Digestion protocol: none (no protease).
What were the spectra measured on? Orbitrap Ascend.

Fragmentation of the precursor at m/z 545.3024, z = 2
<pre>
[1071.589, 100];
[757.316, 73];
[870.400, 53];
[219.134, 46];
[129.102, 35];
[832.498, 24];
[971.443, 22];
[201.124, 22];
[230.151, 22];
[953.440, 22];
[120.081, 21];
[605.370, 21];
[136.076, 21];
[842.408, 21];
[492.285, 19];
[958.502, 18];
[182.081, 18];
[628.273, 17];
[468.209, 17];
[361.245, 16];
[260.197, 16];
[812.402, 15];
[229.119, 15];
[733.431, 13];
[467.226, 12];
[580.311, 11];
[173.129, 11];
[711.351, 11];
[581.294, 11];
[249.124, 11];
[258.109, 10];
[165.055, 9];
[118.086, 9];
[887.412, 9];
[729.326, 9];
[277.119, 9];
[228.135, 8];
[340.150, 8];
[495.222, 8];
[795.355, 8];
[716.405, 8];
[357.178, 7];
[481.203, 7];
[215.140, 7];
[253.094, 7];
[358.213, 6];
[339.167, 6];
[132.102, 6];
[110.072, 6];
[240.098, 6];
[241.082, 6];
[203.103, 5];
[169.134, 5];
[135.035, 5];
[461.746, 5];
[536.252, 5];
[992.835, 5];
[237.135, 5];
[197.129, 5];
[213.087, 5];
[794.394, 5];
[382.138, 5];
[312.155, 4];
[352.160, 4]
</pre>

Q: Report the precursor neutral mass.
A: The calculation (m/z − 1.00728) × 2 returns 1088.590 Da.

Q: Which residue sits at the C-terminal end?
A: L/I, that is, leucine or isoleucine.

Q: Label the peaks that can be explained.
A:
y7+	832.50
y5+	605.37
y4+	492.29
b8+	958.50
b4-NH3+	468.21
y3+	361.25
y2+	260.20
b7-H2O+	812.40
y6+	733.43
b4-H2O+	467.23
b5-H2O+	580.31
b6-H2O+	711.35
b5-NH3+	581.29
b2+	258.11
b3-NH3+	340.15
y6-NH3+	716.41
b3+	357.18
y6-H2O++	358.21
b3-H2O+	339.17
y1+	132.10
b2-H2O+	240.10
b2-NH3+	241.08

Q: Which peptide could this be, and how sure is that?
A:
* QEVQLMTKI: 99%
Probable second peptide in the scan: FEVHDEITV (2+, m/z 544.77): y1+ 118.09, y2+ 219.13, b2+ 277.12, b5+ 628.27, b6+ 757.32, b7+ 870.40, b8+ 971.44